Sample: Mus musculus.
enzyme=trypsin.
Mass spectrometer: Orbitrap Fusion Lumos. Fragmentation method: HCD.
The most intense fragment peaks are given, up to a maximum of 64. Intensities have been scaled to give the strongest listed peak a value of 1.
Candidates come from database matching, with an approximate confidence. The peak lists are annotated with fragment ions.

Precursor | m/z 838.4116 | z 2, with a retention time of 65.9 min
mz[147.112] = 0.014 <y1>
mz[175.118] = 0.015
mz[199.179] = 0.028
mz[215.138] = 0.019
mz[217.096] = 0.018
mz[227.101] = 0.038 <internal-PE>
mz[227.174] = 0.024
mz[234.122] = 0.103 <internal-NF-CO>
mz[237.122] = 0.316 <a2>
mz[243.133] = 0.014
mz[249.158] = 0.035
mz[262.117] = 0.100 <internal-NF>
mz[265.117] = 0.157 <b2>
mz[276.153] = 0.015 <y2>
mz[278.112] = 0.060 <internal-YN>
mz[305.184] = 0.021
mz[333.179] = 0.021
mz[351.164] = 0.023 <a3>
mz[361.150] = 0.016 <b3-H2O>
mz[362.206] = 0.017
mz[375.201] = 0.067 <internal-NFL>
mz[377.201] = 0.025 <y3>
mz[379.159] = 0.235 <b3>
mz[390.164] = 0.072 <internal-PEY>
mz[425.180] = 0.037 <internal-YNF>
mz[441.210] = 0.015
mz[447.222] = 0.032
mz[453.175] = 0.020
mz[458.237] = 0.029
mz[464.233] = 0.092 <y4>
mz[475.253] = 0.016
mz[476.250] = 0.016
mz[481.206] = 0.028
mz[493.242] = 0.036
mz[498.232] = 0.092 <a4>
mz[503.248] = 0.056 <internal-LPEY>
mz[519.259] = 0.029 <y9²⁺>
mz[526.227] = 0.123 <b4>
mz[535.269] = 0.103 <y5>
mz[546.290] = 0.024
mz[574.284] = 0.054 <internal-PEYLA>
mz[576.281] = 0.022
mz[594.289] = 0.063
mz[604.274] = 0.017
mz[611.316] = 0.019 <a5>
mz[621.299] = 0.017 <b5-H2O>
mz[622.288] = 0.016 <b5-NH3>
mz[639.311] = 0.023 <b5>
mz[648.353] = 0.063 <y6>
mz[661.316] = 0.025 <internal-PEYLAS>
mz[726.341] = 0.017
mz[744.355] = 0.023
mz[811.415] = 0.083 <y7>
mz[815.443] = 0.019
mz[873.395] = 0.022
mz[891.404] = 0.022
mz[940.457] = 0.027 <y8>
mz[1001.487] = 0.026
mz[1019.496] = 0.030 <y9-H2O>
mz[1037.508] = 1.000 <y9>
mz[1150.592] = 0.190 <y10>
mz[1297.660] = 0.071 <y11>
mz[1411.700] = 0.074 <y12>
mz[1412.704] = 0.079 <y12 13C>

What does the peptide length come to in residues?
A total of 14 residues.

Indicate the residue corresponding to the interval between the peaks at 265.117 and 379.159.
Here the gap is 114.042, a match for asparagine (N) with its residue mass of 114.043.

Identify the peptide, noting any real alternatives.
TYNFLPEYLASTQ[+0.9840]K - 99%

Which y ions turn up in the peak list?
y1, y2, y3, y4, y5, y6, y7, y8, y9, y10, y11 and y12.